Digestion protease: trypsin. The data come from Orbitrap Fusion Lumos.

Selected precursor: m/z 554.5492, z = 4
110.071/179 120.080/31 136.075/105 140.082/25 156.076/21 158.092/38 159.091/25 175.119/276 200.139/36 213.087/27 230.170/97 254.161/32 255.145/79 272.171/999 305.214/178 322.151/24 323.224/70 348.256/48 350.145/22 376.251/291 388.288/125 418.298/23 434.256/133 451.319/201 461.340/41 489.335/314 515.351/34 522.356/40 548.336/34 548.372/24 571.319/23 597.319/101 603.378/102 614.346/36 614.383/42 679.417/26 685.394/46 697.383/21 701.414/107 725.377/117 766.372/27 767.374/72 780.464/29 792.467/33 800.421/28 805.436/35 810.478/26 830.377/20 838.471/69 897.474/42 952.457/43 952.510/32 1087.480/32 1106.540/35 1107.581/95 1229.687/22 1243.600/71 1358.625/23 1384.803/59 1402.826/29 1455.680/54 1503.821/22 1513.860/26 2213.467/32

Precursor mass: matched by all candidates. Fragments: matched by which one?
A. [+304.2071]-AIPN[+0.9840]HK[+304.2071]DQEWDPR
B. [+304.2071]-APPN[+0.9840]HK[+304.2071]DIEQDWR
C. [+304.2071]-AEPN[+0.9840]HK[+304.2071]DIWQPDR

Result: A, [+304.2071]-AIPN[+0.9840]HK[+304.2071]DQEWDPR.

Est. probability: 0.98
Peaks accounted for:
110.071: imm H
158.092: y1-NH3
159.091: imm W
175.119: y1
213.087: internal-PN[+0.9840]
254.161: y2-H2O
255.145: y2-NH3
272.171: y2
305.214: cleaved tag
348.256: a1
350.145: internal-PN[+0.9840]H
376.251: b1
461.340: a2
489.335: b2
548.336: internal-K[+304.2071]D
685.394: internal-N[+0.9840]HK[+304.2071]
701.414: b4
800.421: internal-N[+0.9840]HK[+304.2071]D
805.436: internal-K[+304.2071]DQE
810.478: a5
830.377: y6
838.471: b5
897.474: internal-PN[+0.9840]HK[+304.2071]D
1513.860: b8